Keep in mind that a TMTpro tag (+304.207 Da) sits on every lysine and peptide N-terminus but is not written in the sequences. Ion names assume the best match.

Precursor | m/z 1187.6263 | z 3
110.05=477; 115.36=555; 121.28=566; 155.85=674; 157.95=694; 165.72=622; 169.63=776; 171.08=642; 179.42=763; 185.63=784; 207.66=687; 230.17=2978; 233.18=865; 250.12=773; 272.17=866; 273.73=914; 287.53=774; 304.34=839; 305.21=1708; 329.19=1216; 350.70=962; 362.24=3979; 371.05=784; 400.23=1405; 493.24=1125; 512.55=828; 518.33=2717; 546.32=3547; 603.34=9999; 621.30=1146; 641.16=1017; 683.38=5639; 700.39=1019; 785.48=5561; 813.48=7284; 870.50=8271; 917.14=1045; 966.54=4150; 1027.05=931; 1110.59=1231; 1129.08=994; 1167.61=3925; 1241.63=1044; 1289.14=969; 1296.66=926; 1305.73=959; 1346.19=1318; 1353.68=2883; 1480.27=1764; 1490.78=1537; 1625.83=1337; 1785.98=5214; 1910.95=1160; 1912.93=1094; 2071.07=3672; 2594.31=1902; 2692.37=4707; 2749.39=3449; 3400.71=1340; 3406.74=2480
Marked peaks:
272.17 → y2
329.19 → y3
400.23 → y4
683.38 → y7
966.54 → y10
1110.59 → y12
1167.61 → y13
1296.66 → y14
1353.68 → y15
1785.98 → y16
2071.07 → y19
2594.31 → y25
1346.19 → y26 2+
362.24 → b1
546.32 → b3
603.34 → b4
700.39 → b5
813.48 → b6
870.50 → b7
1490.78 → b14
518.33 → a3
785.48 → a6
171.08 → internal P[Oxidation]G
493.24 → internal PP[Oxidation]GPAG
305.21 → cleaved tag
Top candidate: GP[Oxidation]AGPIGPP[Oxidation]GPAGQP[Oxidation]GDKGEGGSP[Oxidation]GLP[Oxidation]GIAGPR, 70%; alternatively none of these, 30%
Measured neutral mass: 3559.857 Da

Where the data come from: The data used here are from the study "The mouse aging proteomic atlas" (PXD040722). Taxonomy: Mus musculus. For digestion, trypsin was used. Analysis was carried out on Orbitrap Fusion Lumos.